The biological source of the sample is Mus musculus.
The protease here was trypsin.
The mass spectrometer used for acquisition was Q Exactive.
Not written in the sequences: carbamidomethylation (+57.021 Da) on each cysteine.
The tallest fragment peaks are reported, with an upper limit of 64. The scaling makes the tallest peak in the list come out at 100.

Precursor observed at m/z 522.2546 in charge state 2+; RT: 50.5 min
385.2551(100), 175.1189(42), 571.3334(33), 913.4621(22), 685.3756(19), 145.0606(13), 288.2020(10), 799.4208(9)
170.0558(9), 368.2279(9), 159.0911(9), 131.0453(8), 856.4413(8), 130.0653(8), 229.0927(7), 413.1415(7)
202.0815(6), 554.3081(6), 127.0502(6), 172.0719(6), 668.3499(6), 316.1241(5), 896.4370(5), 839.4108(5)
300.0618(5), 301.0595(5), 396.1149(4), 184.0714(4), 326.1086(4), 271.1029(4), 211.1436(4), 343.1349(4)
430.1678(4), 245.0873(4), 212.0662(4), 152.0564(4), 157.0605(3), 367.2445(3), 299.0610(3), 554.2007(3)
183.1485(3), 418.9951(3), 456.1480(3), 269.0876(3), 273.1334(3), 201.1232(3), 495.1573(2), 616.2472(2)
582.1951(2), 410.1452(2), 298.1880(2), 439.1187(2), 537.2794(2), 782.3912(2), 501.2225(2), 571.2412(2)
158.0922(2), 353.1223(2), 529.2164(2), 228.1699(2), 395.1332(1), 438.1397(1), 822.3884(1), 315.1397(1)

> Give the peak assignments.
175.1189: y1, 288.2020: y2, 385.2551: y3, 571.3334: y4, 685.3756: y5, 799.4208: y6, 856.4413: y7, 913.4621: y8, 131.0453: b1, 245.0873: b3, 158.0922: y1-NH3, 367.2445: y3-H2O, 368.2279: y3-NH3, 554.3081: y4-NH3, 668.3499: y5-NH3, 782.3912: y6-NH3, 839.4108: y7-NH3, 896.4370: y8-NH3, 170.0558: b2-H2O, 456.1480: b5-NH3, 172.0719: internal GN, 183.1485: internal PL-CO, 211.1436: internal PL, 229.0927: internal NN, 343.1349: internal GGNN, 159.0911: imm(W)

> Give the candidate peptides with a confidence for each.
(+43.01)-SGGNNWPLR
Match probability: 90%
Other candidates: nothing close

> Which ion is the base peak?
The peak at m/z 385.2551 is y3: the last 3 residues (PLR), charge 1+.

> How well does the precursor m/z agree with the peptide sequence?
m/z (calc) = 522.2545; error = +0.2 ppm.